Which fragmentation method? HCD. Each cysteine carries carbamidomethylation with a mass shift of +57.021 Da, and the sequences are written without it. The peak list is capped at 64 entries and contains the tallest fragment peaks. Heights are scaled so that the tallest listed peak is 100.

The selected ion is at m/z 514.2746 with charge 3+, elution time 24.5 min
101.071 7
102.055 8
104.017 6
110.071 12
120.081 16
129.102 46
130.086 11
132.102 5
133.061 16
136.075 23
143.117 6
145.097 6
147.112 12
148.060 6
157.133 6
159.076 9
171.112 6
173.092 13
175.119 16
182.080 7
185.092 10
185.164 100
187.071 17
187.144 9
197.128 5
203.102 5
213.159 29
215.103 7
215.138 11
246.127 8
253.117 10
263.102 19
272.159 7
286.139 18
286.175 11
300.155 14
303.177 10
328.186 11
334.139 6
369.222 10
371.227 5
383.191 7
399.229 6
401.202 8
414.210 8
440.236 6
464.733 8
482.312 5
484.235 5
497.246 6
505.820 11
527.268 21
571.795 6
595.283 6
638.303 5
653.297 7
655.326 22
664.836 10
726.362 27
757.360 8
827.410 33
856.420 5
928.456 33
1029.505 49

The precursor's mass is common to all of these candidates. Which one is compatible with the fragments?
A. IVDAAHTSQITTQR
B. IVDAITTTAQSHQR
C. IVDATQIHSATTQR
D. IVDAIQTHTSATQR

IVDAITTTAQSHQR, candidate B.

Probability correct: 99%
Fragment assignments:
y1	175.119
y2	303.177
y3	440.236
y4	527.268
y5	655.326
y6	726.362
y7	827.410
y7^2+	414.210
y8	928.456
y8^2+	464.733
y9	1029.505
y10^2+	571.795
y12^2+	664.836
b2	213.159
b3	328.186
y5-17	638.303
a2	185.164
int. TA-28	145.097
int. DA-28	159.076
int. TA	173.092
int. TT-18	185.092
int. DA	187.071
int. IT-28	187.144
int. IT-18	197.128
int. TT	203.102
int. VD	215.103
int. IT	215.138
int. VDA	286.139
int. AIT	286.175
int. DAI	300.155
int. DAIT	401.202
imm Q	101.071
imm H	110.071